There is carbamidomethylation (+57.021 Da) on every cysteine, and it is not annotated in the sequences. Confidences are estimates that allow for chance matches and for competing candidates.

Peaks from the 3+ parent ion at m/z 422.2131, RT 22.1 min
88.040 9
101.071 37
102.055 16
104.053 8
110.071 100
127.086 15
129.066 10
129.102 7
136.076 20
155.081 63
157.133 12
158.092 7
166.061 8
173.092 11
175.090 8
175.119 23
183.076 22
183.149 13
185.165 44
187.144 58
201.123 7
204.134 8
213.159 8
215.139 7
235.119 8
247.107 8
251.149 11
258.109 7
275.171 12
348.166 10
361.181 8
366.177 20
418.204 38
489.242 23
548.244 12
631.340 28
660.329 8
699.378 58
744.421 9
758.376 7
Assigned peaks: D immonium (88.040); internal AG-CO (101.071); a1 (102.055); H immonium (110.071); internal AG (129.066); y1-NH3 (158.092); a2 (173.092); y1 (175.119); b2-H2O (183.076); internal HP (235.119); internal LH (251.149); y3 (361.181); internal DLH (366.177); y4 (418.204); y5 (489.242); b5-H2O (548.244); y7 (699.378); b7-H2O (758.376)
Interpretation: EADLHPLAGGER (confidence 90%)
Modified residues: none; Error: -2.6 ppm; Share of listed intensity explained: 53%; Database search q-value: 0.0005; Protein: Chemotaxis protein CheA (cheA, P07363); Position in protein: 539-550; Protein's organism: Escherichia coli

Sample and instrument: The sample derives from Escherichia coli. Sample conditions: run type: fraction series; material: cells; pool: peptides of all growth temperatures (37°C and 42°C); extract: high pH reversed-phase peptide fraction. The digest was prepared with trypsin. The peptides were measured on Q Exactive.